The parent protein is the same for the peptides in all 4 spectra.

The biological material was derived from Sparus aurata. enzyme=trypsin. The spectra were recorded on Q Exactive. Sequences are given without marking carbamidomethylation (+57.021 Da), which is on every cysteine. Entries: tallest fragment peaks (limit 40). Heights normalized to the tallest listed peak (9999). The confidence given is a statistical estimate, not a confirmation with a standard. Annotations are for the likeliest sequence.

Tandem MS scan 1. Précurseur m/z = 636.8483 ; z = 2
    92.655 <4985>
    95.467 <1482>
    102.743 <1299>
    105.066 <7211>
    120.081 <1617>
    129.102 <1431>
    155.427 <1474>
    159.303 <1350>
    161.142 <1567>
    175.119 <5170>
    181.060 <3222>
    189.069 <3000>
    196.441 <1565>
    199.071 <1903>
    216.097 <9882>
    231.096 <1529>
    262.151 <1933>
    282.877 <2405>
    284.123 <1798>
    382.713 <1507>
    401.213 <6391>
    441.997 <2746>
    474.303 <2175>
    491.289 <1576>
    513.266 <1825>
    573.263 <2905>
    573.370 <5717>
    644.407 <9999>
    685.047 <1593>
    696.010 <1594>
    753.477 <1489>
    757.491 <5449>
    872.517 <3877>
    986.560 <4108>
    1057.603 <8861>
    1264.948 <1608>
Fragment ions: y1 = 175.119, y2 = 262.151, y4 = 474.303, y5 = 573.370, y6 = 644.407, y7 = 757.491, y8 = 872.517, y9 = 986.560, y10 = 1057.603, b2 = 216.097, b2-NH3 = 199.071
Hits:
- SQANDLAVLVSR (99%)

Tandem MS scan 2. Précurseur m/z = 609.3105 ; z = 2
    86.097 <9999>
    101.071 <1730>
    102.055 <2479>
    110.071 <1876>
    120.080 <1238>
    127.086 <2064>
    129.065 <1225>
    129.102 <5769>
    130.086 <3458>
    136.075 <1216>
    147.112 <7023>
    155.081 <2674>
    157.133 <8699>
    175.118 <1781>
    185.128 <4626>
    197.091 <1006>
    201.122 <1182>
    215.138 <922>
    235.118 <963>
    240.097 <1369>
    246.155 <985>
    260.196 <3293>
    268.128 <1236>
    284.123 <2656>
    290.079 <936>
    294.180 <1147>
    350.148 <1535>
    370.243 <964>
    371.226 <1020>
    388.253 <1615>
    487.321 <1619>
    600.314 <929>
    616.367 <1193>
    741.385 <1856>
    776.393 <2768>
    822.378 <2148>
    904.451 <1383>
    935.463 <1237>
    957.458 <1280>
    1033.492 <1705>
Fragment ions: y1 = 147.112, y2 = 260.196, y3 = 388.253, y4 = 487.321, y5 = 616.367, y6 = 776.393, y7 = 904.451, y8 = 1033.492, b2 = 185.128, y1-H2O = 129.102, y1-NH3 = 130.086, y3-H2O = 370.243, y3-NH3 = 371.226, a2 = 157.133, CE internal = 290.079, immonium L/I = 86.097, immonium Q = 101.071, immonium E = 102.055
Hits:
- ALEQCEVQIK (99%)

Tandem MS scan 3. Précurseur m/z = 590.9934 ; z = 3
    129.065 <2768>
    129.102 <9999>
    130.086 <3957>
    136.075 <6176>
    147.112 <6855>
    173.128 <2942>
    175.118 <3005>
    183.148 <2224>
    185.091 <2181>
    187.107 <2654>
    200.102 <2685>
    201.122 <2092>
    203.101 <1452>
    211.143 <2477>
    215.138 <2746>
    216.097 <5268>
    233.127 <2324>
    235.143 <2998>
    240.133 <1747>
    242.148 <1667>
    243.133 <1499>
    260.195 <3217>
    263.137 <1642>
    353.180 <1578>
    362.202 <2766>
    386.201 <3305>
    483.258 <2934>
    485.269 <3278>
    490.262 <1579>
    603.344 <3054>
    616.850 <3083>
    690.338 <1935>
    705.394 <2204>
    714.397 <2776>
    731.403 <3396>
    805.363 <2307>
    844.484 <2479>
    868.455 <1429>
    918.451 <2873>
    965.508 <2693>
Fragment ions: y1 = 147.112, y3 = 362.202, y4 = 490.262, y5 = 603.344, y6 = 731.403, y7 = 844.484, b2 = 187.107, b4 = 386.201, b5 = 485.269, y1-H2O = 129.102, y1-NH3 = 130.086
Hits:
- VSQAVVSQQLQLQSQK (99%)

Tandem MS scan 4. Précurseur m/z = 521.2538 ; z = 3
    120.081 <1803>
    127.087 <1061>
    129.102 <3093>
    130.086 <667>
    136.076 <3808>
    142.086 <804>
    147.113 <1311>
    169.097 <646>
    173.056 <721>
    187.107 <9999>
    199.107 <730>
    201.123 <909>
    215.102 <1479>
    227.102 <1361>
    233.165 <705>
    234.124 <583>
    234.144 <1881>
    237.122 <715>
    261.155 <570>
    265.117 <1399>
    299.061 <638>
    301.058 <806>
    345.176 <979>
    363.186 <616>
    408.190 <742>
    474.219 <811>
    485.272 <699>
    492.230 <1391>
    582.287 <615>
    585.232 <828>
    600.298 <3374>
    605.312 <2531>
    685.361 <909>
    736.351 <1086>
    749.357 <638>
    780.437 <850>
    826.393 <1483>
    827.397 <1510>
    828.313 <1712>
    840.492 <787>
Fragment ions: y1 = 147.113, y2 = 234.144, y3 = 363.186, y4 = 492.230, y5 = 605.312, y6 = 736.351, b4 = 485.272, b5 = 600.298, b7 = 826.393, y1-H2O = 129.102, y1-NH3 = 130.086, y3-H2O = 345.176, y4-H2O = 474.219, b5-H2O = 582.287, b7 isotope = 827.397
Hits:
- KVEQDPEMLEESK (99%)

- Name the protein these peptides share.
  Envoplakin-like (LOC115575925, A0A671U1Y1).